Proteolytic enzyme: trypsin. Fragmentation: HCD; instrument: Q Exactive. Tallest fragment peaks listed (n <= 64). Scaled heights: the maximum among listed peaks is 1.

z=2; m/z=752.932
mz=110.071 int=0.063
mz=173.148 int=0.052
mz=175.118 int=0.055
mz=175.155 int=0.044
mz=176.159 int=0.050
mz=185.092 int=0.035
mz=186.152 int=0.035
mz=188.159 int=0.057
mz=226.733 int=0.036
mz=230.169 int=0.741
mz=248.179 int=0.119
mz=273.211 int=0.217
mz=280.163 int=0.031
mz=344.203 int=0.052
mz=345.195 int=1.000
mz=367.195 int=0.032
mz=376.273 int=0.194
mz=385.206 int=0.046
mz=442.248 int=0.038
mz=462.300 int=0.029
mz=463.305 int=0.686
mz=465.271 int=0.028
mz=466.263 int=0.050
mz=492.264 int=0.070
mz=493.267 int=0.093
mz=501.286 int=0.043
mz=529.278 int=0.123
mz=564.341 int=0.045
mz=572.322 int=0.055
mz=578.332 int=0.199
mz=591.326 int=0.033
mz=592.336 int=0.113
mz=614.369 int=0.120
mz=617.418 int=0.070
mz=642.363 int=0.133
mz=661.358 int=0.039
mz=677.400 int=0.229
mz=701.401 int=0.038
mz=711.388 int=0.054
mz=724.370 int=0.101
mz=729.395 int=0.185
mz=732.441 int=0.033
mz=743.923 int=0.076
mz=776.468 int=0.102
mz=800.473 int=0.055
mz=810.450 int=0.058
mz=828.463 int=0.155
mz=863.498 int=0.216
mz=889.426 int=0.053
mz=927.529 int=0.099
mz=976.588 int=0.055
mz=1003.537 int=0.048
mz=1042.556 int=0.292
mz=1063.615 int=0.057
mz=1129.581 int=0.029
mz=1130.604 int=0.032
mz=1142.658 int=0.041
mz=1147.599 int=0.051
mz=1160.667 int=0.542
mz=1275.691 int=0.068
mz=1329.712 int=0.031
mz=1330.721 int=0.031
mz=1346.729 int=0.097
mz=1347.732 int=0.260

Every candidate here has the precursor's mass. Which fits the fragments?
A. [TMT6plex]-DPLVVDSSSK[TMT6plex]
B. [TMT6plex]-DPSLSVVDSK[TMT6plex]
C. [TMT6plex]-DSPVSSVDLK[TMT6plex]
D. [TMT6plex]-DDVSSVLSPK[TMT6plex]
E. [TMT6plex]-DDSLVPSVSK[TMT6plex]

Answer: B
Ion matches (b and y): 8 for A, 18 for B, 6 for C, 4 for D and 6 for E.

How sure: high
Annotated peaks: y(1) (376.273) | y(2) (463.305) | y(3) (578.332) | y(4) (677.400) | y(5) (776.468) | y(6) (863.498) | y(7) (976.588) | y(8) (1063.615) | y(9) (1160.667) | b(1) (345.195) | b(2) (442.248) | b(3) (529.278) | b(4) (642.363) | b(5) (729.395) | b(6) (828.463) | b(7) (927.529) | b(8) (1042.556) | b(9) (1129.581) | y(9)-H2O (1142.658) | y(9)-NH3++ (572.322) | b(5)-H2O (711.388) | b(6)-H2O (810.450) | a(3) (501.286) | a(4) (614.369) | a(5) (701.401) | a(6) (800.473) | precursor-H2O++ (743.923) | internal-PS (185.092) | internal-PSLS (385.206) | whole tag (230.169)